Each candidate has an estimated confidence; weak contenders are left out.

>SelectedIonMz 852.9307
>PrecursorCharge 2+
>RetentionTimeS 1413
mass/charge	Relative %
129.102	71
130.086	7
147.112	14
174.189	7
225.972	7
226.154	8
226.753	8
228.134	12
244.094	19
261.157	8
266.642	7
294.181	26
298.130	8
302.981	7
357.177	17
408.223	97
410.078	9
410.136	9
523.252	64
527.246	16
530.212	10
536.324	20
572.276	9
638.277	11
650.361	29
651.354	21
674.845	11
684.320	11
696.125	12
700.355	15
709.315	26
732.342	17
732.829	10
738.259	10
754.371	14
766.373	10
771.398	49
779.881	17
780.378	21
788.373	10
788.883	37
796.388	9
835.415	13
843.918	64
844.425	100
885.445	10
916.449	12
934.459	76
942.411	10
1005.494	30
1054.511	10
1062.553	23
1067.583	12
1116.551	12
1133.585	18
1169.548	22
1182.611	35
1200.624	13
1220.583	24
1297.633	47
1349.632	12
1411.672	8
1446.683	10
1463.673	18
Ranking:
#1 LNESQAKPADN(+0.98)KFNK (65%)
#2 LNESQAPKADN(+0.98)KFNK (10%)
#3 anything else (25%)
Two adjacent residues could be the other way round.
Peaks accounted for under the best match: 147.112 is y1; 261.157 is y2; 408.223 is y3; 536.324 is y4; 651.354 is y5; 766.373 is y6; 934.459 is y8; 1062.553 is y9; 1133.585 is y10; 674.845 is y12(2+); 796.388 is y14(2+); 228.134 is b2; 357.177 is b3; 771.398 is b7; 1054.511 is b10; 1169.548 is b11; 1297.633 is b12; 779.881 is b14(2+); 129.102 is y1-H2O; 130.086 is y1-NH3; 916.449 is y8-H2O; 1116.551 is y10-NH3; 754.371 is b7-NH3; 843.918 is precursor-H2O(2+); 844.425 is precursor-NH3(2+); 226.154 is KP internal; 244.094 is NE internal; 527.246 is PADN(+0.98)K internal; 780.378 is b14(2+) isotope

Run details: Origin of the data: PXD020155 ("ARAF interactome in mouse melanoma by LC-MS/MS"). Organism of origin: Mus musculus. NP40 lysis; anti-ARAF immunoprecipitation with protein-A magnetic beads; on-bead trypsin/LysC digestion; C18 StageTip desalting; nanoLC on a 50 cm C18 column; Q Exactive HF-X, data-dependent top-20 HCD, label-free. Sample details: strain: NRAS-mutated mouse melanoma cells; material: cultured melanoma cells; medium: HAM F-12 with 10% fetal bovine serum; extract: anti-ARAF immunoprecipitation, on-bead tryptic digest. Protease used: trypsin. Which instrument and fragmentation? Q Exactive HF-X and HCD.